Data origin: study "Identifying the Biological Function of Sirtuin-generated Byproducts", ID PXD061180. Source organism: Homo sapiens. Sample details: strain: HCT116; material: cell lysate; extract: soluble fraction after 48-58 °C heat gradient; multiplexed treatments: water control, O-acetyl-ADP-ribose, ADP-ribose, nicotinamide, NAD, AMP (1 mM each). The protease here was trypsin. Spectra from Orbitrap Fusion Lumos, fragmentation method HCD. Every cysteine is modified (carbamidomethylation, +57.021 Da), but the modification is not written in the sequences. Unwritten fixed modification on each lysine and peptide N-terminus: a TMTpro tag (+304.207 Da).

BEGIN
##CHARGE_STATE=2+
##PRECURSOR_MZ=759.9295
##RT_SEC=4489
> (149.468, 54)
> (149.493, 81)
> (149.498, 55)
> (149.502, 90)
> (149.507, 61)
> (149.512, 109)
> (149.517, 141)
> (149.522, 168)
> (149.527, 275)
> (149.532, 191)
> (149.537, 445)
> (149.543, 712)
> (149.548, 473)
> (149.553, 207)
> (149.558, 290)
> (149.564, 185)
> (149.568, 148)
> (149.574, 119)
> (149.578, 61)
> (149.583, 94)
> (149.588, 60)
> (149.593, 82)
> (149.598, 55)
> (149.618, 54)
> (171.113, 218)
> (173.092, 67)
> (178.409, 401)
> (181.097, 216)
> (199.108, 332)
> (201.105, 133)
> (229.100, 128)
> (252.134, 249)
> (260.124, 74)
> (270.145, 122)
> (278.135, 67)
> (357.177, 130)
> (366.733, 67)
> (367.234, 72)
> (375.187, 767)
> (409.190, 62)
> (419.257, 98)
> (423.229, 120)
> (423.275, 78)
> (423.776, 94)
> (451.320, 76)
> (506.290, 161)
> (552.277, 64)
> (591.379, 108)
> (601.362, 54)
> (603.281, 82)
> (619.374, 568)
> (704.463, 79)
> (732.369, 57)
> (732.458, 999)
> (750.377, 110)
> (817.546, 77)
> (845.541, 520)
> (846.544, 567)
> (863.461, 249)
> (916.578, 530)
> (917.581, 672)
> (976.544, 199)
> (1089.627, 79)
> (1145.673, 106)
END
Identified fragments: 278.135 y3 +TAS; 375.187 y4 +P; 603.281 y6 +PM; 419.257 b1 +N; 506.290 b2 +S; 619.374 b3 +L; 732.458 b4 +L; 845.541 b5 +I; 916.578 b6 +A; 260.124 y3-H2O; 357.177 y4-H2O; 601.362 b3-H2O; 591.379 a3; 704.463 a4; 817.546 a5; 252.134 PTA-H2O internal; 270.145 PTA internal
Best hit: NSLLIAPMPTAS (0.99)
Modified residues: only the fixed ones; Chemical formula: C61[13C]7H116N14[15N]2O20S; Precursor error: -0.2 ppm; Intensity explained: 36%; Cleavages seen: 8 of 11; Protein match: Ribonucleoside-diphosphate reductase large subunit (RRM1, P23921); Residues: 595-606